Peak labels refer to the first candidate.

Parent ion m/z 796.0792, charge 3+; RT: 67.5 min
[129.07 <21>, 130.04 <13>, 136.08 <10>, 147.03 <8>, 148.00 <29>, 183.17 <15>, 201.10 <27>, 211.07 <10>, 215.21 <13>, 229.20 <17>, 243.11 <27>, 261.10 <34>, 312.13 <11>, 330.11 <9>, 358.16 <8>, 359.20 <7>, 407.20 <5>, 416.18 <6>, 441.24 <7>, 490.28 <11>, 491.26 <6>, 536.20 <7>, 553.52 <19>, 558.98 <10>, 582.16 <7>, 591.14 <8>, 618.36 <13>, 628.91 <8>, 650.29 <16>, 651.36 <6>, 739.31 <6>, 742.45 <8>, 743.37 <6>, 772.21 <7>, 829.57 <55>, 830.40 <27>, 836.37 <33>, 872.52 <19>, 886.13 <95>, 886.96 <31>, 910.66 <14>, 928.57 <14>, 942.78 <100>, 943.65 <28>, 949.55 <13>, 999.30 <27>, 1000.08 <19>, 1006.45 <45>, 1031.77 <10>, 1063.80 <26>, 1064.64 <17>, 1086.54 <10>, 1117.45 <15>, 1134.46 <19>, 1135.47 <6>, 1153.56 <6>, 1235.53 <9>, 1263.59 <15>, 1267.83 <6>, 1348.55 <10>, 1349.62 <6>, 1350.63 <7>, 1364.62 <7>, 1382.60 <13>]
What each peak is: b16^2+ 942.78 | b15^2+ 886.13 | b14^2+ 829.57 | y2 261.10 | y14^2+ 836.37 | y1 148.00 | y2-H2O 243.11 | b17^2+ 999.30 | b18^2+ 1063.80 | b14^3+ 553.52 | b5 618.36 | b4 490.28 | b2-NH3 211.07 | immonium Y 136.08 | a9 1086.54 | b16^3+ 628.91 | b6^2+ 358.16 | b15^3+ 591.14 | b13^2+ 772.21
Candidate peptides:
1) KVYVKPDM[Oxidation]HLEGEDLLLEIE | 0.99
PTMs: oxidation on M8 | Mass error: +0.8 ppm | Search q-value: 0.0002 | Measured neutral mass: 2385.216 Da

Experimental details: The specimen is from Xenopus laevis. The study asks why the histone variant H3.3, and in particular its serine 31, is required for Xenopus gastrulation. Biotinylated H3.3 N-terminal tail peptides (wild type, S31A, phospho-mimic S31D) were used as baits in pull-downs from interphase or mitotic Xenopus egg extracts to identify proteins attracted or repelled by the S31 change. The sample: material: egg extract; extract: biotinylated H3.3 N-terminal tail peptide pull-down, streptavidin beads. Proteins were digested with trypsin. Precursors were fragmented using HCD; instrument: Orbitrap Fusion. Fragment tolerance: 0.5 m/z.